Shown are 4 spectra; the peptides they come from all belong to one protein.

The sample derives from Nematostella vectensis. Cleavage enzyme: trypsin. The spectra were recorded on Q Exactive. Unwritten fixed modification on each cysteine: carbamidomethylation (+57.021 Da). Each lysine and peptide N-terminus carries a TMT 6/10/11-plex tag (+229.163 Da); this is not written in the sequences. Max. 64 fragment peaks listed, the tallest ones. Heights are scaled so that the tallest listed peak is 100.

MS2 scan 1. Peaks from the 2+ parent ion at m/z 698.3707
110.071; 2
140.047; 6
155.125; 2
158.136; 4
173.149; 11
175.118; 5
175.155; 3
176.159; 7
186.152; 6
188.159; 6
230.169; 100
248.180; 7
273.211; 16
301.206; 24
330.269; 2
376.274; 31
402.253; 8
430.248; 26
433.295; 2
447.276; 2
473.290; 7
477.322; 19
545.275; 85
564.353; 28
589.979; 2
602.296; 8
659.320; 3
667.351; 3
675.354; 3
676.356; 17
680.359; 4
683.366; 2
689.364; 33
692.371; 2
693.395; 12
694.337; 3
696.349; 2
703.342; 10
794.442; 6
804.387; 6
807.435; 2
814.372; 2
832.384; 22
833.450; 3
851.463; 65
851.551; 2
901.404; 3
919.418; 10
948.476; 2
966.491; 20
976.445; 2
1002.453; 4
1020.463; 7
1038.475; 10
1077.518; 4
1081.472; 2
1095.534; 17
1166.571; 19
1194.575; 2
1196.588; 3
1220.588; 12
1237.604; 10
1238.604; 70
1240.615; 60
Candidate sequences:
- AEDGTESTK: 99%
Identified fragments:
230.169	tag ion
273.211	a1
301.206	b1
376.274	y1
402.253	a2
430.248	b2
477.322	y2
545.275	b3
564.353	y3
602.296	b4
689.364	parent-H2O++
693.395	y4
703.342	b5
794.442	y5
804.387	a6
814.372	b6-H2O
832.384	b6
833.450	y6-H2O
851.463	y6
901.404	b7-H2O
919.418	b7
948.476	y7-H2O
966.491	y7
1002.453	b8-H2O
1020.463	b8
1077.518	y8-H2O
1095.534	y8

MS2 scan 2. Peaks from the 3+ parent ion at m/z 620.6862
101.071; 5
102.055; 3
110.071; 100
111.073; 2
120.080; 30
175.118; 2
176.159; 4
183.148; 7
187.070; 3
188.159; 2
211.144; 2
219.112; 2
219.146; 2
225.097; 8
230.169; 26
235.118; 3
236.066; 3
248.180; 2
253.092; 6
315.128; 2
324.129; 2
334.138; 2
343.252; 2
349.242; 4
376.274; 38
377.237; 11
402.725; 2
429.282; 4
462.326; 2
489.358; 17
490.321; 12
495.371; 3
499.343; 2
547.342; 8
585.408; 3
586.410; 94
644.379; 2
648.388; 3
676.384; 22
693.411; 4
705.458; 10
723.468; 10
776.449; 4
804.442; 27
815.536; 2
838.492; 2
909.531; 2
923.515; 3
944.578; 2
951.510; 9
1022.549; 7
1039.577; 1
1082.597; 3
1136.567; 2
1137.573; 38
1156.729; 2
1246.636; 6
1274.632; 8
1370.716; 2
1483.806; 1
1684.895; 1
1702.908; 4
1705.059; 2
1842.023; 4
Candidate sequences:
- FIGEQFADHPIK: 99%
Identified fragments:
101.071	imm Q
102.055	imm E
110.071	imm H
111.073	imm H iso1
120.080	imm F
183.148	int. PI-CO
187.070	int. GE
211.144	int. PI
219.112	int. FA
225.097	int. DH-CO
230.169	tag ion
235.118	int. HP
253.092	int. DH
315.128	int. GEQ
324.129	int. ADH
334.138	int. FAD
349.242	a1
376.274	y1
377.237	b1
462.326	a2
489.358	y2
490.321	b2
547.342	b3
586.410	y3
648.388	a4
676.384	b4
705.458	y4-H2O
723.468	y4
776.449	a5
804.442	b5
838.492	y5
909.531	y6
923.515	a6
951.510	b6
1022.549	b7
1039.577	y7-NH3
1137.573	b8
1246.636	a9
1274.632	b9
1370.716	y10
1483.806	y11

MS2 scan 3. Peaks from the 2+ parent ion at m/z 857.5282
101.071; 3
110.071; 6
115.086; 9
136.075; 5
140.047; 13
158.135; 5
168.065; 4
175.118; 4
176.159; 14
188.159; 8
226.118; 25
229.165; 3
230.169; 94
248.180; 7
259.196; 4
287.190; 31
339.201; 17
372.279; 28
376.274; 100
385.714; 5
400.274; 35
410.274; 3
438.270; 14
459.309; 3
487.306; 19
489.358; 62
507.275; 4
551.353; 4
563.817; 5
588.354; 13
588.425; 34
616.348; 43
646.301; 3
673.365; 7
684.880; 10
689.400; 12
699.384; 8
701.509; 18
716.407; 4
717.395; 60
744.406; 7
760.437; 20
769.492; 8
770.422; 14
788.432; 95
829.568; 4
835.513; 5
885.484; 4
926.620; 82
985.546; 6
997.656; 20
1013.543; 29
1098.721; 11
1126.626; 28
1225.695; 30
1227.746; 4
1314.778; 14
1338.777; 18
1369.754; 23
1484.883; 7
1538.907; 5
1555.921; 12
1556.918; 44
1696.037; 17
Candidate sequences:
- GISETAPQLVIK: 99%
Identified fragments:
101.071	imm Q
226.118	int. PQ
230.169	tag ion
259.196	a1
287.190	b1
339.201	int. PQL
372.279	a2
376.274	y1
400.274	b2
438.270	int. PQLV
459.309	a3
487.306	b3
489.358	y2
551.353	int. PQLVI
588.354	a4
588.425	y3
616.348	b4
689.400	a5
699.384	b5-H2O
701.509	y4
717.395	b5
760.437	a6
770.422	b6-H2O
788.432	b6
829.568	y5
885.484	b7
926.620	y6
985.546	a8
997.656	y7
1013.543	b8
1126.626	b9
1225.695	b10
1227.746	y9
1314.778	y10
1338.777	b11

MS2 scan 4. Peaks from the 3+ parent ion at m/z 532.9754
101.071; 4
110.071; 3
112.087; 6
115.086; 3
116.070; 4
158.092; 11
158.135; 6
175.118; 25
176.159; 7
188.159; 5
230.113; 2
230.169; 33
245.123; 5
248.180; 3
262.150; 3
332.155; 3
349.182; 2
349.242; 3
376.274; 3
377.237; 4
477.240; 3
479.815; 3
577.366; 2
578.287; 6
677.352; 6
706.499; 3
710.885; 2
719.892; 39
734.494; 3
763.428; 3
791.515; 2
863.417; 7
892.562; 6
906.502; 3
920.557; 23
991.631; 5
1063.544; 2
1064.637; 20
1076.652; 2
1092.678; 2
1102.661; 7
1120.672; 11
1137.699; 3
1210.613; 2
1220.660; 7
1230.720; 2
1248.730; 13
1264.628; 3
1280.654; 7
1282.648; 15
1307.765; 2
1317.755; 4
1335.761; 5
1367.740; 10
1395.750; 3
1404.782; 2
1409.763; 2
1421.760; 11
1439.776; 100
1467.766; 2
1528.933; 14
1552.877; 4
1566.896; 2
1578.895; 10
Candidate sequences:
- FKGEVTQSSR: 99%
Identified fragments:
101.071	imm Q
112.087	imm R-NH3
158.092	y1-NH3
175.118	y1
230.169	tag ion
245.123	y2-NH3
262.150	y2
332.155	y3-NH3
349.182	y3
349.242	a1
377.237	b1
477.240	y4
578.287	y5
677.352	y6
706.499	a2
734.494	b2
791.515	b3
863.417	y8
892.562	a4
920.557	b4
1092.678	a6
1102.661	b6-H2O
1120.672	b6
1230.720	b7-H2O
1248.730	b7
1307.765	a8
1317.755	b8-H2O
1335.761	b8
1404.782	b9-H2O

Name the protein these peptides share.
Hypoxia up-regulated protein 1 (NEMVEDRAFT_v1g172038, A7SM46).

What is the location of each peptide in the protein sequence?
FIGEQFADHPIK (153-164), GISETAPQLVIK (249-260), FKGEVTQSSR (291-300), AEDGTESTK (451-459).

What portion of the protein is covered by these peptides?
43 out of 938 residues (5%).